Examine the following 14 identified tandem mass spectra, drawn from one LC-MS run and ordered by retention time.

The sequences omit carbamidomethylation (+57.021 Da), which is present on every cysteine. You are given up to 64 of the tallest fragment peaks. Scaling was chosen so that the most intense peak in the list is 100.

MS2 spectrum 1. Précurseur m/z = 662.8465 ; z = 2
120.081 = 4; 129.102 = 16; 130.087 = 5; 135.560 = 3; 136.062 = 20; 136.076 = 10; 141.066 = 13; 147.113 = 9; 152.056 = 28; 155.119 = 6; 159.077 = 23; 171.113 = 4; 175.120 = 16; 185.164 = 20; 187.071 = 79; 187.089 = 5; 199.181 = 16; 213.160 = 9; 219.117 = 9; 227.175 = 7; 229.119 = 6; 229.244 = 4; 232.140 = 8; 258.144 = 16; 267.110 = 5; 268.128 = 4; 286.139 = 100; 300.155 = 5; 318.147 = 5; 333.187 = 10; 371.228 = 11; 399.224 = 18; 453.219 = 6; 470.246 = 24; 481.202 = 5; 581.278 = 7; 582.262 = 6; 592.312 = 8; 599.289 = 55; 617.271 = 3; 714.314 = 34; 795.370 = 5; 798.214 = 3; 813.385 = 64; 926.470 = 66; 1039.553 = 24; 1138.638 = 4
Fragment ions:
175.12 → y(1)
232.14 → y(2)
1039.55 → y(9)
187.07 → b(2)
286.14 → b(3)
268.13 → b(3)-H2O
159.08 → a(2)
258.14 → a(3)
120.08 → F immonium
136.08 → Y immonium
Proposed sequence: EGVRYRGAFGGR
ID confidence: 0.90
Elemental formula: C57H89N21O16; Share of listed intensity explained: 35%; Source protein: PBSX family phage terminase large subunit (HZ283_14605, A0A7D5W3J0); Position in protein: 20-31

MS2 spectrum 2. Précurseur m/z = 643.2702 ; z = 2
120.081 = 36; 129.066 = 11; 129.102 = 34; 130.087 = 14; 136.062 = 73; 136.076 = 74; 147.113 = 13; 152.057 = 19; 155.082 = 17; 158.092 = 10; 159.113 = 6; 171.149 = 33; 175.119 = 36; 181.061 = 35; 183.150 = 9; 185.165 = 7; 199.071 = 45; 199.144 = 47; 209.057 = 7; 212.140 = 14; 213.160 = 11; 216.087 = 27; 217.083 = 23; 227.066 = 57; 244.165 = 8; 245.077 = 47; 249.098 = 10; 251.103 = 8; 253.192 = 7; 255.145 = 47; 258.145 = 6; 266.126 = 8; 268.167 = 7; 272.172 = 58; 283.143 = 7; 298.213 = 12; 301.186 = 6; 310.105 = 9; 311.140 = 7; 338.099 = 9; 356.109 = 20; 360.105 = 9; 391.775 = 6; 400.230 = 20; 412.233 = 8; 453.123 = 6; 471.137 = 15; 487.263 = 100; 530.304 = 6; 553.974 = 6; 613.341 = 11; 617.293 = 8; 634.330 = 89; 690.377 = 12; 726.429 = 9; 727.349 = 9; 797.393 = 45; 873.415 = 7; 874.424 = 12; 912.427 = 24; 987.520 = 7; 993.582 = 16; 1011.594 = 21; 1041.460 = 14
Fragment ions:
175.12 → y(1)
272.17 → y(2)
400.23 → y(3)
487.26 → y(4)
634.33 → y(5)
797.39 → y(6)
912.43 → y(7)
1041.46 → y(8)
245.08 → b(2)
158.09 → y(1)-NH3
255.15 → y(2)-NH3
227.07 → b(2)-H2O
356.11 → b(3)-H2O
471.14 → b(4)-H2O
217.08 → a(2)
283.14 → YF-CO internal
311.14 → YF internal
360.11 → DED internal
120.08 → F immonium
136.08 → Y immonium
Proposed sequence: EDEDYFSQPR
ID confidence: 0.99
Elemental formula: C55H76N14O22; Share of listed intensity explained: 53%

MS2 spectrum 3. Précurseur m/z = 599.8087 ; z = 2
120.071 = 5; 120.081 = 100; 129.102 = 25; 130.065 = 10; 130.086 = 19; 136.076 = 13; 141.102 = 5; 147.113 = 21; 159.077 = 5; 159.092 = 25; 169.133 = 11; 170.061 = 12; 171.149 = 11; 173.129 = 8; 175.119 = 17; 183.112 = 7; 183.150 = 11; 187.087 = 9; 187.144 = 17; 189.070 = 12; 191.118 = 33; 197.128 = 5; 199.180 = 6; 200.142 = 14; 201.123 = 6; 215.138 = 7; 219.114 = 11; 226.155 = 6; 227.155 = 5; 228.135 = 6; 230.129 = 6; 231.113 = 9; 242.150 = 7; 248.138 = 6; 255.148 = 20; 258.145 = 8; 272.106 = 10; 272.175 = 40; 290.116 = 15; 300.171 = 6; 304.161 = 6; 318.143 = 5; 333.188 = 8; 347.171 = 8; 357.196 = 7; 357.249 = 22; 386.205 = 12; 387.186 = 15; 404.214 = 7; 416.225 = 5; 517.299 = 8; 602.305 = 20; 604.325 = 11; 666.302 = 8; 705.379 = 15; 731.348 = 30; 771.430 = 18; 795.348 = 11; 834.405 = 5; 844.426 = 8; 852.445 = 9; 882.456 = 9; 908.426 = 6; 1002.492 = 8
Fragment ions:
147.11 → y(1)
404.21 → y(3)
517.30 → y(4)
604.33 → y(5)
705.38 → y(6)
852.45 → y(7)
219.11 → b(2)
347.17 → b(3)
129.10 → y(1)-H2O
130.09 → y(1)-NH3
258.15 → y(2)-H2O
386.21 → y(3)-H2O
387.19 → y(3)-NH3
191.12 → a(2)
120.08 → F immonium
Proposed sequence: FAQFTSLQEK
ID confidence: 0.99
Elemental formula: C55H83N13O17; Share of listed intensity explained: 36%; Source protein: Formate acetyltransferase (pflB, B4EV98); Position in protein: 198-207
Likely interfering peptide: MGTIEWM[+15.9949]GTR (2+), giving y(1) 175.12, b(2) 189.07, b(3) 290.12, y(3) 333.19, y(5) 666.30, y(6) 795.35, y(7) 908.43

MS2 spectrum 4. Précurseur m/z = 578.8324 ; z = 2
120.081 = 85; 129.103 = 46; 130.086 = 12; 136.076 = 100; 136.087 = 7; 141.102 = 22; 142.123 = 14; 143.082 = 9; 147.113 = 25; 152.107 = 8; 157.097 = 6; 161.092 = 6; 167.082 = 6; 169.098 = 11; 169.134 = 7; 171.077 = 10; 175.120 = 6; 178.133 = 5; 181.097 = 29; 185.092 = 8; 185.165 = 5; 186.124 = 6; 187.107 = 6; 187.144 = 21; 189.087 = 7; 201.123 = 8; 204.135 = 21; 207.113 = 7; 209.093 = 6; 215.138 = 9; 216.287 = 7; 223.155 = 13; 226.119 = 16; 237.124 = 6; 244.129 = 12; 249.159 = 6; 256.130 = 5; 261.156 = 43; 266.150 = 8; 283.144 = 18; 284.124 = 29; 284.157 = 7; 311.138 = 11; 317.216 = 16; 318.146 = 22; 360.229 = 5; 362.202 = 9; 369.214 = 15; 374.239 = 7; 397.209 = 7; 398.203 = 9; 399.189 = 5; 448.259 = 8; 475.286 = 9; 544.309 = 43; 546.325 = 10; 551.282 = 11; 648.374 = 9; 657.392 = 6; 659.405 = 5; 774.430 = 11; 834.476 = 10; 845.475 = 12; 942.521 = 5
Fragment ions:
147.11 → y(1)
261.16 → y(2)
374.24 → y(3)
475.29 → y(4)
546.33 → y(5)
659.41 → y(6)
774.43 → y(7)
845.48 → y(8)
942.52 → y(9)
215.14 → b(2)
129.10 → y(1)-H2O
130.09 → y(1)-NH3
244.13 → y(2)-NH3
187.14 → a(2)
Proposed sequence: LTPADLATLNK
ID confidence: 0.99
Elemental formula: C51H89N13O17; Share of listed intensity explained: 24%; Source protein: Exported protein (PMI2504, B4EWX2); Position in protein: 192-202
Likely interfering peptide: YCSVSLMLGK (2+), giving y(2) 204.14, y(3) 317.22, y(4) 448.26, y(6) 648.37, y(8) 834.48

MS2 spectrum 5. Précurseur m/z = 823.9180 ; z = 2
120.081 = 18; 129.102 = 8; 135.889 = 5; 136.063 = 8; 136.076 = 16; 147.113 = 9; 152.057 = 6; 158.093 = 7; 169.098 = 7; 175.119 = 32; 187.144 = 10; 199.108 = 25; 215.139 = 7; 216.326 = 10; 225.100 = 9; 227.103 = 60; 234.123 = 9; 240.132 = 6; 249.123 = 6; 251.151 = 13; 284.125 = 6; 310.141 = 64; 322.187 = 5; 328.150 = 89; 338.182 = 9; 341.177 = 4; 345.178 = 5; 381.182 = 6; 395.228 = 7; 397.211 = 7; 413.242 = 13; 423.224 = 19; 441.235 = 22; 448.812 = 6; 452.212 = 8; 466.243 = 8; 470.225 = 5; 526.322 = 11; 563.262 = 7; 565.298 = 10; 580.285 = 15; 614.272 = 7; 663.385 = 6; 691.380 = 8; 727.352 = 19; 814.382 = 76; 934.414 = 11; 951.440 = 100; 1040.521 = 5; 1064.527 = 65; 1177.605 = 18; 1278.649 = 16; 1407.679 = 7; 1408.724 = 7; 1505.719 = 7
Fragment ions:
175.12 → y(1)
338.18 → y(2)
466.24 → y(3)
580.29 → y(4)
727.35 → y(5)
814.38 → y(6)
951.44 → y(7)
1064.53 → y(8)
1177.61 → y(9)
1278.65 → y(10)
1407.68 → y(11)
240.13 → b(3)
470.23 → b(5)
158.09 → y(1)-NH3
563.26 → y(4)-NH3
934.41 → y(7)-NH3
452.21 → b(5)-H2O
565.30 → b(6)-H2O
169.10 → AP internal
187.14 → TI-CO internal
199.11 → PE-CO internal
215.14 → TI internal
225.10 → HS internal
227.10 → PE internal
251.15 → LH internal
310.14 → PET-H2O internal
328.15 → PET internal
441.24 → PETI internal
691.38 → PETILH internal
120.08 → F immonium
136.08 → Y immonium
Proposed sequence: AAPETILHSFNQYR
ID confidence: 0.99
Elemental formula: C74H111N21O22; Share of listed intensity explained: 81%; Source protein: RecBCD enzyme subunit RecD (recD, B4F2F6); Position in protein: 455-468

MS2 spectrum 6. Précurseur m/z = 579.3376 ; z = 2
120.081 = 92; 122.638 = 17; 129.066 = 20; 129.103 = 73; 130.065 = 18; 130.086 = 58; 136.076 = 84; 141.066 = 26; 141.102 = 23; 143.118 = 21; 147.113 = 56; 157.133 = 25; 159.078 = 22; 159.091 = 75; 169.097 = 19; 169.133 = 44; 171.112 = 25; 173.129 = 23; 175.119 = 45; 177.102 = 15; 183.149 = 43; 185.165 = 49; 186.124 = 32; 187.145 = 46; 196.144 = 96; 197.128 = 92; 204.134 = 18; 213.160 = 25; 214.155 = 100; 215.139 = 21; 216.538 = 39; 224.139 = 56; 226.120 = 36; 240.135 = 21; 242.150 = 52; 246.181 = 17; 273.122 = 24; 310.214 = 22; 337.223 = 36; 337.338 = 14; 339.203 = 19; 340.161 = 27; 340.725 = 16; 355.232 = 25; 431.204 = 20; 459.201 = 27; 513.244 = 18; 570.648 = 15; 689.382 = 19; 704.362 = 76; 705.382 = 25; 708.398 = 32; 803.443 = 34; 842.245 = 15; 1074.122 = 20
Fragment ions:
147.11 → y(1)
246.18 → y(2)
704.36 → y(6)
803.44 → y(7)
242.15 → b(2)
355.23 → b(3)
129.10 → y(1)-H2O
130.09 → y(1)-NH3
224.14 → b(2)-H2O
337.22 → b(3)-H2O
708.40 → b(7)-H2O
214.16 → a(2)
273.12 → SAN internal
459.20 → SANW internal
159.09 → W immonium
Proposed sequence: QLIVSANWVK
ID confidence: 0.99
Elemental formula: C54H88N14O14; Share of listed intensity explained: 37%; Source protein: YicC family protein (PMI3150, B4F0W2); Position in protein: 87-96

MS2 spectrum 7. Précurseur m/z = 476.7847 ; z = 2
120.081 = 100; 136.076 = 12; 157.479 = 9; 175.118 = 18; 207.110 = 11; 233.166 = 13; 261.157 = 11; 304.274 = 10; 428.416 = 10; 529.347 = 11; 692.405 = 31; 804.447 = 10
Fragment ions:
175.12 → y(1)
529.35 → y(5)
692.41 → y(6)
261.16 → b(2)
233.17 → a(2)
120.08 → F immonium
136.08 → Y immonium
Proposed sequence: FIYALGIR
ID confidence: 0.90
Elemental formula: C47H73N11O10; Share of listed intensity explained: 80%; Source protein: DNA ligase (ligA, B4EZR2); Position in protein: 512-519

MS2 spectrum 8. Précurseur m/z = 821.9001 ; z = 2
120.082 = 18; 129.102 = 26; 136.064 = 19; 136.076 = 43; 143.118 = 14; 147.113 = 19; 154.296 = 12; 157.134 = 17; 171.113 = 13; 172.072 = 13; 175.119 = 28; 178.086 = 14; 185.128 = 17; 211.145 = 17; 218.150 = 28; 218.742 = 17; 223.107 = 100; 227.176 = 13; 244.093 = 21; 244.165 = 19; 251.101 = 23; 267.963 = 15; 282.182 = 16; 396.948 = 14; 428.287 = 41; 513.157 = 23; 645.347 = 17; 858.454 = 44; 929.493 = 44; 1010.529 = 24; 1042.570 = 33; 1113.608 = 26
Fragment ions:
175.12 → y(1)
645.35 → y(5)
858.45 → y(8)
929.49 → y(9)
1042.57 → y(10)
1113.61 → y(11)
172.07 → b(2)
513.16 → b(6)-NH3
244.09 → DGA internal
Proposed sequence: NGDDGAALAGGVGLNWR
ID confidence: 0.90
Elemental formula: C69H107N23O24; Share of listed intensity explained: 31%; Source protein: Exported protein (PMI1739, B4EZ36); Position in protein: 90-106

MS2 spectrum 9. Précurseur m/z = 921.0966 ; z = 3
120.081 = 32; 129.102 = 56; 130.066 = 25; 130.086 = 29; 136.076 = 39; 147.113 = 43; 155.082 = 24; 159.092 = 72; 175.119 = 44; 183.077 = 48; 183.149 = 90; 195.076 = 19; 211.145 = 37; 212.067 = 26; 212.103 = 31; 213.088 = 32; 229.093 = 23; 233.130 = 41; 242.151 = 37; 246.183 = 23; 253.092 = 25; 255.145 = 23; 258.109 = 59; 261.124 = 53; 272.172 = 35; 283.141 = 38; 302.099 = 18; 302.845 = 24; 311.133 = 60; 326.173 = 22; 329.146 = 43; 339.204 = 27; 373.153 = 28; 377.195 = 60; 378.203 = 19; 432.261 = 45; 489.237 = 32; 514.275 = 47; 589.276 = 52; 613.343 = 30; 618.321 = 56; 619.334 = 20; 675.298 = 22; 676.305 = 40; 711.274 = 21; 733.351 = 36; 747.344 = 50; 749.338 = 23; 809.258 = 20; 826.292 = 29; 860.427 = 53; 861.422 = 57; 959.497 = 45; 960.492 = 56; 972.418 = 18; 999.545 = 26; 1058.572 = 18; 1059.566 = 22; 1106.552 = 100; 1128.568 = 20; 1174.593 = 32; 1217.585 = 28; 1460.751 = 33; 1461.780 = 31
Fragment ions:
147.11 → y(1)
246.18 → y(2)
432.26 → y(3)
618.32 → y(5)
733.35 → y(6)
1106.55 → y(9)
229.09 → b(2)
711.27 → b(6)
826.29 → b(7)
129.10 → y(1)-H2O
130.09 → y(1)-NH3
1217.59 → y(10)-NH3
959.50 → y(16)-H2O(2+)
212.07 → b(2)-NH3
809.26 → b(7)-NH3
302.10 → DGE internal
326.17 → DPI internal
339.20 → PIQ internal
373.15 → GEW internal
489.24 → PYID internal
675.30 → PYIDGE internal
120.08 → F immonium
136.08 → Y immonium
159.09 → W immonium
Proposed sequence: NNDTEHDFTKDPIQPYIDGEWVK
ID confidence: 0.90
Elemental formula: C123H177N31O42; Share of listed intensity explained: 37%; Source protein: Cytosol non-specific dipeptidase (pepD, B4EUU6); Position in protein: 84-106
Likely interfering peptide: EAGAIVSDFTGNHGYLQTGNIVAGNPR (3+), giving y(1) 175.12, b(3) 258.11, y(2) 272.17, b(4) 329.15, y(5) 514.28, y(6) 613.34

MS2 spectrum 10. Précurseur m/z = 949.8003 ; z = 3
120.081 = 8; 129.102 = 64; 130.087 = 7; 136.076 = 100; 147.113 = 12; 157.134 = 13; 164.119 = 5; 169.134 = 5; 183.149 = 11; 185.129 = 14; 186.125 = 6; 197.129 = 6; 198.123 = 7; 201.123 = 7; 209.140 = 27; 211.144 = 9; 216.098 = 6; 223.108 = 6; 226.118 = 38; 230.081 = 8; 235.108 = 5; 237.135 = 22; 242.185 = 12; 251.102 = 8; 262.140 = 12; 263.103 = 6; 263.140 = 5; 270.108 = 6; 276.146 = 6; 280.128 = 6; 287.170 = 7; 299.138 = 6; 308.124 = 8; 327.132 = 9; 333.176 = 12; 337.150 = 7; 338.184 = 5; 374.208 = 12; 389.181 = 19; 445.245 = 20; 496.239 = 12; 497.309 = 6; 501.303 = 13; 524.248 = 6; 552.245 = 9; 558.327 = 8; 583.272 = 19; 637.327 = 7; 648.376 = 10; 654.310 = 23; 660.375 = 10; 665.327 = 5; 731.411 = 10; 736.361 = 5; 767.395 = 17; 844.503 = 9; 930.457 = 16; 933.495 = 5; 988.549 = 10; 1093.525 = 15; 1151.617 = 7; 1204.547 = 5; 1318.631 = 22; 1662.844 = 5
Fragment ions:
147.11 → y(1)
262.14 → y(2)
333.18 → y(3)
496.24 → y(4)
583.27 → y(5)
654.31 → y(6)
767.40 → y(7)
930.46 → y(8)
1093.53 → y(9)
1318.63 → y(11)
287.17 → b(3)
497.31 → b(5)
660.38 → b(6)
731.41 → b(7)
844.50 → b(8)
988.55 → b(10)
1151.62 → b(11)
129.10 → y(1)-H2O
130.09 → y(1)-NH3
1204.55 → y(10)-NH3
157.13 → AI-CO internal
183.15 → PI-CO internal
185.13 → AI internal
186.13 → GK internal
198.12 → QP-CO internal
201.12 → IS internal
211.14 → PI internal
216.10 → SQ internal
223.11 → YS-CO internal
226.12 → QP internal
235.11 → YA internal
251.10 → YS internal
299.14 → YY-CO internal
308.12 → SGY internal
327.13 → YY internal
374.21 → PIY internal
389.18 → PQY internal
445.25 → PIYA internal
552.25 → PQYY internal
558.33 → PIYAI internal
665.33 → PQYYL internal
136.08 → Y immonium
Proposed sequence: TGKPIYAISGYYSQPQYYLASYADK
ID confidence: 0.99
Elemental formula: C134H191N29O40; Share of listed intensity explained: 77%; Source protein: Protease IV (Signal peptide peptidase) (sppA, B4EXT2); Position in protein: 143-167

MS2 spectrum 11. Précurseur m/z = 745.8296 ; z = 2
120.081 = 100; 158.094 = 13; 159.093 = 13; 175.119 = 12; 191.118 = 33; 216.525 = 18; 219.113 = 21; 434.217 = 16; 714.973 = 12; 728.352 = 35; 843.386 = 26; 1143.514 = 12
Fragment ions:
175.12 → y(1)
434.22 → y(4)
728.35 → y(6)
843.39 → y(7)
1143.51 → y(9)
219.11 → b(2)
158.09 → y(1)-NH3
191.12 → a(2)
120.08 → F immonium
159.09 → W immonium
Proposed sequence: FAENWDFFAMGR
ID confidence: 0.99
Elemental formula: C70H91N17O18S; Share of listed intensity explained: 90%; Source protein: MltA-interacting protein (mipA, B4EXT9); Position in protein: 209-220

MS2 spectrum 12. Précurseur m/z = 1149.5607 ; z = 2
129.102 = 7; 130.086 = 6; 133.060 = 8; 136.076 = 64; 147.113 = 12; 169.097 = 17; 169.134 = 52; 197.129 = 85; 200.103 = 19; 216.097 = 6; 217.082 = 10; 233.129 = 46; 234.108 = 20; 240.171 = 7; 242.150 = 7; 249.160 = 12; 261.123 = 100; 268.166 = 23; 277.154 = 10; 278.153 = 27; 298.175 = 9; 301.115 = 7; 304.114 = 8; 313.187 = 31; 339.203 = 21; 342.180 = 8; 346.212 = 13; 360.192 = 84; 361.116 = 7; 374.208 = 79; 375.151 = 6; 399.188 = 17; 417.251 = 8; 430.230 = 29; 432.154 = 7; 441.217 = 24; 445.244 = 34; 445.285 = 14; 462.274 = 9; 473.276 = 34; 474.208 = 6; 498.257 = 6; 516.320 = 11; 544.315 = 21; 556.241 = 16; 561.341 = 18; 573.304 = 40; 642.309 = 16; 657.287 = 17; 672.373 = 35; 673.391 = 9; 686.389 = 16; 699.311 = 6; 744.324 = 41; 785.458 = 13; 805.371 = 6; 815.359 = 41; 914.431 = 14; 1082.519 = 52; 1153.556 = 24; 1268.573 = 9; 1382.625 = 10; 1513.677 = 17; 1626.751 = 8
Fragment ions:
147.11 → y(1)
278.15 → y(2)
441.22 → y(3)
556.24 → y(4)
657.29 → y(5)
744.32 → y(6)
815.36 → y(7)
914.43 → y(8)
1082.52 → y(10)
1153.56 → y(11)
1268.57 → y(12)
1382.63 → y(13)
1513.68 → y(14)
1626.75 → y(15)
197.13 → b(2)
360.19 → b(3)
473.28 → b(4)
544.32 → b(5)
672.37 → b(6)
785.46 → b(7)
129.10 → y(1)-H2O
130.09 → y(1)-NH3
261.12 → y(2)-NH3
805.37 → y(15)-NH3(2+)
342.18 → b(3)-H2O
169.13 → a(2)
516.32 → a(5)
169.10 → AP internal
200.10 → AQ internal
217.08 → TD internal
242.15 → QI internal
249.16 → YI-CO internal
268.17 → PAV internal
277.15 → YI internal
301.12 → NDA internal
304.11 → STD internal
313.19 → IAQ internal
339.20 → APAV internal
361.12 → MND internal
374.21 → PYI internal
375.15 → ASTD internal
432.15 → MNDA internal
445.24 → PYIA internal
573.30 → PYIAQ internal
686.39 → PYIAQI internal
136.08 → Y immonium
Proposed sequence: VPYIAQIMNDAPAVASTDYMK
ID confidence: 0.99
Elemental formula: C102H160N24O32S2; Share of listed intensity explained: 83%; Source protein: Pyruvate dehydrogenase E1 component (aceE, B4F0Y8); Position in protein: 787-807

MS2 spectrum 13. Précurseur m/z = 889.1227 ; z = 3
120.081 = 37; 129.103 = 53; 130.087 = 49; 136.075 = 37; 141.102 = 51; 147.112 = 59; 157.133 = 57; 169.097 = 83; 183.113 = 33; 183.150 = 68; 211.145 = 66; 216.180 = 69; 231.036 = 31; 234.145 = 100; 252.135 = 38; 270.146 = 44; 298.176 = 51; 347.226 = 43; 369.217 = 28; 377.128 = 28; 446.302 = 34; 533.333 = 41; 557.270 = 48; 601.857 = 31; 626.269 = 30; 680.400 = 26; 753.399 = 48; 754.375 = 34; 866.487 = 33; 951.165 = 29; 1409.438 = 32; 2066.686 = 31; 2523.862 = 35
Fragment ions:
147.11 → y(1)
234.15 → y(2)
347.23 → y(3)
446.30 → y(4)
533.33 → y(5)
680.40 → y(6)
129.10 → y(1)-H2O
130.09 → y(1)-NH3
157.13 → a(2)
252.14 → PAT-H2O internal
270.15 → PAT internal
298.18 → PLS internal
120.08 → F immonium
Proposed sequence: ALPLSCVLTLPATGSETNCFSVISK
ID confidence: 0.90
Elemental formula: C116H193N29O38S2; Share of listed intensity explained: 43%; Source protein: Iron-containing alcohol dehydrogenase (PMI0025, B4F2Z3); Position in protein: 128-152

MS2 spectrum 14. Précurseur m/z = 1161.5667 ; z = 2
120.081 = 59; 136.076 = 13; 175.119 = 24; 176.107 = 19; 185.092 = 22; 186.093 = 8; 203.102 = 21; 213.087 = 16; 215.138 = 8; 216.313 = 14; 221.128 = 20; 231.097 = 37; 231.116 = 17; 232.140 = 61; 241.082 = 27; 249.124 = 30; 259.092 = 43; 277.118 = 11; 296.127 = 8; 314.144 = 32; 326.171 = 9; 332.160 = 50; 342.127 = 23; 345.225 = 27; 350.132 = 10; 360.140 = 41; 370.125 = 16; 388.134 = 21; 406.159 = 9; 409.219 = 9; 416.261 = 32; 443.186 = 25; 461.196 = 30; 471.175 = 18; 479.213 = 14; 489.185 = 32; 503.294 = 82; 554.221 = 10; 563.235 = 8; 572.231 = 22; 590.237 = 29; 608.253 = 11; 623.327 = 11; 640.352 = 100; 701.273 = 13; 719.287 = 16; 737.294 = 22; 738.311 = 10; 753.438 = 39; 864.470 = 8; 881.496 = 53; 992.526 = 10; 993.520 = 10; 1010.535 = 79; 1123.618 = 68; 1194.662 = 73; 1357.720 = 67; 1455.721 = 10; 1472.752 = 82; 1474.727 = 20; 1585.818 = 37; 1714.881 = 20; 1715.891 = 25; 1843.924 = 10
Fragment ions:
175.12 → y(1)
232.14 → y(2)
345.23 → y(3)
416.26 → y(4)
503.29 → y(5)
640.35 → y(6)
753.44 → y(7)
881.50 → y(8)
1010.54 → y(9)
1123.62 → y(10)
1194.66 → y(11)
1357.72 → y(12)
1472.75 → y(13)
1585.82 → y(14)
1714.88 → y(15)
1843.92 → y(16)
249.12 → b(2)
479.21 → b(4)
608.25 → b(5)
737.29 → b(6)
623.33 → y(6)-NH3
864.47 → y(8)-NH3
992.53 → y(9)-H2O
993.52 → y(9)-NH3
1455.72 → y(13)-NH3
231.12 → b(2)-H2O
332.16 → b(3)-H2O
461.20 → b(4)-H2O
590.24 → b(5)-H2O
719.29 → b(6)-H2O
221.13 → a(2)
185.09 → TT-H2O internal
203.10 → TT internal
213.09 → TE-H2O internal
231.10 → TE internal
241.08 → EE-H2O internal
259.09 → EE internal
342.13 → TEE-H2O internal
350.13 → DYA internal
360.14 → TEE internal
370.13 → EEE-H2O internal
388.13 → EEE internal
409.22 → IHSA internal
489.19 → TEEE internal
120.08 → F immonium
136.08 → Y immonium
1715.89 → y(15) isotope
Proposed sequence: FTTEEEIDYAIEQIHSAIGR
ID confidence: 0.99
Elemental formula: C102H156N26O36; Share of listed intensity explained: 86%; Source protein: Cysteine desulfurase IscS (iscS, B4EZU8); Position in protein: 360-379

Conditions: Organisms in this study: Candida albicans and Proteus mirabilis HI4320. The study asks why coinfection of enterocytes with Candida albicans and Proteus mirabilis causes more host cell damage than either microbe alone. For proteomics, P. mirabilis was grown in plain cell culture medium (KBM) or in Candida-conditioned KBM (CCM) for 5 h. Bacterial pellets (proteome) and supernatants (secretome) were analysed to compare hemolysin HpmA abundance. Experimental condition: strain: HI4320; medium: KBM cell culture medium; treatment: none (unconditioned medium); time: 5 h. The digest was prepared with trypsin. The mass spectrometer used for acquisition was Q Exactive HF.